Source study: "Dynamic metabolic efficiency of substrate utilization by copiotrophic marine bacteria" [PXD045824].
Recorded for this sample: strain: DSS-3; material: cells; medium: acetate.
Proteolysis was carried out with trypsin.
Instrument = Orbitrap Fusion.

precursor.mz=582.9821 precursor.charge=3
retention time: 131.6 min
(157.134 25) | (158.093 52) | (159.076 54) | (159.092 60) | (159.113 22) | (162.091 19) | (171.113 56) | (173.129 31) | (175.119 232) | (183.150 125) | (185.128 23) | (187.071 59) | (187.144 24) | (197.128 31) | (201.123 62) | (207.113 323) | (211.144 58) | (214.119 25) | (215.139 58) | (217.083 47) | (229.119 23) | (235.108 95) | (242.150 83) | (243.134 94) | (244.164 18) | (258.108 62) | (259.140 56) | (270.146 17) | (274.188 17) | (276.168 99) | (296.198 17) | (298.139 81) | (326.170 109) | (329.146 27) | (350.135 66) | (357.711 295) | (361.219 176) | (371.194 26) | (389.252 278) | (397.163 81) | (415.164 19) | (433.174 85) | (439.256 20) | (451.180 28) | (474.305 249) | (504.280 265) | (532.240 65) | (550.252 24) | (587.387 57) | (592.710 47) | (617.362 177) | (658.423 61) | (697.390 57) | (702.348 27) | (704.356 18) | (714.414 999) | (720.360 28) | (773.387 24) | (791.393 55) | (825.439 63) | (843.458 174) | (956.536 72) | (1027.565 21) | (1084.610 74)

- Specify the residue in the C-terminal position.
  Arginine (R)

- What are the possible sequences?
  SFDTVLGALEPLDITR (99%)

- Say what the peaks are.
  {"157.13": "int. AL-CO", "158.09": "y1-NH3", "171.11": "int. LG", "173.13": "int. TV-CO", "175.12": "y1", "183.15": "int. PL-CO", "185.13": "int. AL", "187.14": "int. IT-CO", "197.13": "int. IT-H2O", "201.12": "int. TV", "207.11": "a2", "211.14": "int. PL", "215.14": "int. IT", "217.08": "int. DT", "229.12": "int. LD", "235.11": "b2", "242.15": "int. LGA", "243.13": "int. LE", "259.14": "y2-NH3", "276.17": "y2", "326.17": "int. PLD", "350.14": "b3", "357.71": "y6(2+)", "371.19": "int. GALE", "389.25": "y3", "433.17": "b4-H2O", "439.26": "int. PLDI", "451.18": "b4", "504.28": "y4", "532.24": "b5-H2O", "550.25": "b5", "617.36": "y5", "697.39": "y6-NH3", "702.35": "b7-H2O", "714.41": "y6", "720.36": "b7", "773.39": "b8-H2O", "791.39": "b8", "825.44": "y7-H2O", "843.46": "y7", "956.54": "y8", "1084.61": "y10"}

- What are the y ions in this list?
  y1, y2, y3, y4, y5, y6, y7, y8 and y10.